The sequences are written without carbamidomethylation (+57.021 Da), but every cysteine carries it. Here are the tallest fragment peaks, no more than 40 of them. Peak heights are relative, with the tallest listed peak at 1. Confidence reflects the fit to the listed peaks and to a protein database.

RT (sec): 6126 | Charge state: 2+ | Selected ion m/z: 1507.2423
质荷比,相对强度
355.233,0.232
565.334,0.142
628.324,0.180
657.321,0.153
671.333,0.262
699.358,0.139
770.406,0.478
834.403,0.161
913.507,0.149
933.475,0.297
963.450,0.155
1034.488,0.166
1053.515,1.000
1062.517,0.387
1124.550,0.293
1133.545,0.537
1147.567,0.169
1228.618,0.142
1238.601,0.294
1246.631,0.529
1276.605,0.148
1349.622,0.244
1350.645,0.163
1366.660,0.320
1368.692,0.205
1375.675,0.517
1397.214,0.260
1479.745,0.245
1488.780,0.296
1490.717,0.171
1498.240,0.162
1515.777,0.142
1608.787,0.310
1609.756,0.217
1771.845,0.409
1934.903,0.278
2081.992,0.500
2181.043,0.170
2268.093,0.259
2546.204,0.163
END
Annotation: 628.324 y5, 699.358 y6 +A, 1053.515 y9 +PEQ, 1124.550 y10 +A, 1238.601 y11 +N, 1366.660 y12 +Q, 1479.745 y13 +I, 1608.787 y14 +E, 1771.845 y15 +Y, 1934.903 y16 +Y, 2081.992 y17 +F, 2181.043 y18 +V, 2268.093 y19 +S, 355.233 b4, 2546.204 b22, 1349.622 y12-NH3, 565.334 b6-H2O, 1498.240 precursor-H2O++
Top hit: LGLALN(+0.98)YSVFYYEIQNAPEQACHLAK - fair, 70%; LGLALNYSVFYYEIQNAPEQACHLAK at M+1 - speculative, 25%
Source protein: 14-3-3 protein gamma (YWHAG, P61981); Position in protein: 173-198; Observed mass: 3012.470 Da

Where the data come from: The sample material stems from Homo sapiens. Sample conditions: strain: NB4; material: cells; medium: RPMI-1640; method: label-free nanoLC-MS/MS, Q Exactive, Top10 HCD. Digest: trypsin. Fragmented by HCD.